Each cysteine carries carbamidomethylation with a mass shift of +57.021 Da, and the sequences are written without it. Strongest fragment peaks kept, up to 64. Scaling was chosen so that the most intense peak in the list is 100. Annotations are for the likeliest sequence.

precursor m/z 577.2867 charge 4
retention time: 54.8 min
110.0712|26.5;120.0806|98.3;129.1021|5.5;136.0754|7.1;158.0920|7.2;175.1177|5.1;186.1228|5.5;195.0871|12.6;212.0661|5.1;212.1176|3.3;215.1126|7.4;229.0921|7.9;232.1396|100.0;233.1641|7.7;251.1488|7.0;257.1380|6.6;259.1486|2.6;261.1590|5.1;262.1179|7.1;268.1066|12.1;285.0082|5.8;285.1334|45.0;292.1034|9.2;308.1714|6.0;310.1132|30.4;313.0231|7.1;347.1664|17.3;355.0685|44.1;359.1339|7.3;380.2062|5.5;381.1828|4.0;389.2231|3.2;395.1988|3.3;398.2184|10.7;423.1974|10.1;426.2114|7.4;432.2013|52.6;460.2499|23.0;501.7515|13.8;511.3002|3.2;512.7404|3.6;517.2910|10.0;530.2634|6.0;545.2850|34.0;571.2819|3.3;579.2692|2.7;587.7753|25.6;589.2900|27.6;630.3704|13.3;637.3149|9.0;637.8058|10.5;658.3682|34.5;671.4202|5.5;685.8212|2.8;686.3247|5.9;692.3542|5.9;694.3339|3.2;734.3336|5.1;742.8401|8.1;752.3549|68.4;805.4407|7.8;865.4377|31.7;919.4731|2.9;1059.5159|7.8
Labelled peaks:
Imm-H	110.0712
Imm-F	120.0806
Imm-Y	136.0754
y1-NH3	158.0920
y1	175.1177
GH internal	195.0871
y2-NH3	215.1126
NN internal	229.0921
y2	232.1396
FI-CO internal	233.1641
HL internal	251.1488
a2	257.1380
FI internal	261.1590
FN internal	262.1179
b2	285.1334
GHL internal	308.1714
DGH internal	310.1132
y3	347.1664
HFI internal	398.2184
DGHL internal	423.1974
b3	432.2013
y4	460.2499
y8^2	501.7515
HFIL internal	511.3002
a4	517.2910
y9^2	530.2634
b4	545.2850
y5-H2O	571.2819
y10^2	587.7753
y5	589.2900
a5	630.3704
y11^2	637.3149
b5	658.3682
y12-NH3^2	685.8212
y12^2	694.3339
y13-NH3^2	742.8401
y6	752.3549
b6	805.4407
y7	865.4377
b7	919.4731
y9	1059.5159
Peptide call: FHFILFNNVDGHLYELDGR
Probability: 99%
Could also be: none
Elemental formula: C108H152N28O29
Calculated mass: 2305.1280 Da
Precursor error: -4.5 ppm
Protein: Ubiquitin carboxyl-terminal hydrolase isozyme L1 (UCHL1, P09936)
Organism: Homo sapiens
Measured neutral mass: 2305.118 Da

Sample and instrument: The origin of the sample is Homo sapiens. The spectra were recorded with HCD fragmentation.